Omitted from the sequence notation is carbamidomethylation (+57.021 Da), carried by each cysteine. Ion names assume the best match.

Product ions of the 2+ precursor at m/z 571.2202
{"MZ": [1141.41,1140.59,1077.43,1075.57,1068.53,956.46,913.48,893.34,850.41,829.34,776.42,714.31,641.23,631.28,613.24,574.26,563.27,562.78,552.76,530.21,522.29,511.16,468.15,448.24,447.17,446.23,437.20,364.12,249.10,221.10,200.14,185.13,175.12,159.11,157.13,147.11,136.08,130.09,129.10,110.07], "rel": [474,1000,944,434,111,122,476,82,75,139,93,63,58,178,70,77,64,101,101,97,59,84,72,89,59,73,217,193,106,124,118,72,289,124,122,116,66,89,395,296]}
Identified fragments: 110.07 Imm-H, 175.12 y1, 221.10 a2, 249.10 b2, 364.12 b3, 437.20 y3, 447.17 y7++, 511.16 b4, 574.26 y4, 631.28 y5, 829.34 y7-CH4SO, 893.34 y7
Hits:
#1 (pyro)-QHDM(ox)GHMMR: confident, 99%
PTMs: cyclisation to pyroglutamate on the N-terminus and oxidation on M4
Chemical formula: C44H68N16O14S3
Precursor error: -0.4 ppm
Order taken from the database: Q1-H2

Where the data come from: The specimen is from Homo sapiens. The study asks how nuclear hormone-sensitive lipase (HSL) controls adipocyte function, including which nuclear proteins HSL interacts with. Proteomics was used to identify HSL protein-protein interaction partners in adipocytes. Enzyme: trypsin. Note that the instrument was Q Exactive. Where isotope peaks gave a fragment's charge, it was converted to its singly charged m/z.